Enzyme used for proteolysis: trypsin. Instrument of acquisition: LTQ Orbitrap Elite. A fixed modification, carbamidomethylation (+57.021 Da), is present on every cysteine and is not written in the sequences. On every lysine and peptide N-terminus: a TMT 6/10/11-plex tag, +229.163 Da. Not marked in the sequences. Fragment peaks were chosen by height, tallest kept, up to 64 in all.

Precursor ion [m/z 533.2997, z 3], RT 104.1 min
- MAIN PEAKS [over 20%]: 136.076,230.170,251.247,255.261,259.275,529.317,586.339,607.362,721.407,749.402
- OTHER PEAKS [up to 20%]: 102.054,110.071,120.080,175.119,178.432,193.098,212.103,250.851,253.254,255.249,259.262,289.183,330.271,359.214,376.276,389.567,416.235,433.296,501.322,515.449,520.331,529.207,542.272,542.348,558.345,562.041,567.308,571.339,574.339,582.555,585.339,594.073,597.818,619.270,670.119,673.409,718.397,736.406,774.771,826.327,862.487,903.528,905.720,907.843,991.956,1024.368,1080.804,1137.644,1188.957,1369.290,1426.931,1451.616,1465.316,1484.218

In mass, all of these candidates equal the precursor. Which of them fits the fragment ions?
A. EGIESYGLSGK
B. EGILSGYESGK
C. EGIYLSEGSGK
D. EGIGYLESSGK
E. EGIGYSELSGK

The answer is D, EGIGYLESSGK.

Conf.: high
Assignments: 102.054 (imm(E)), 136.076 (imm(Y)), 230.170 (tag ion), 359.214 (b1), 376.276 (y1), 416.235 (b2), 433.296 (y2), 501.322 (a3), 520.331 (y3), 529.317 (b3), 558.345 (a4), 586.339 (b4), 607.362 (y4), 718.397 (y5-18), 721.407 (a5), 736.406 (y5), 749.402 (b5), 862.487 (b6)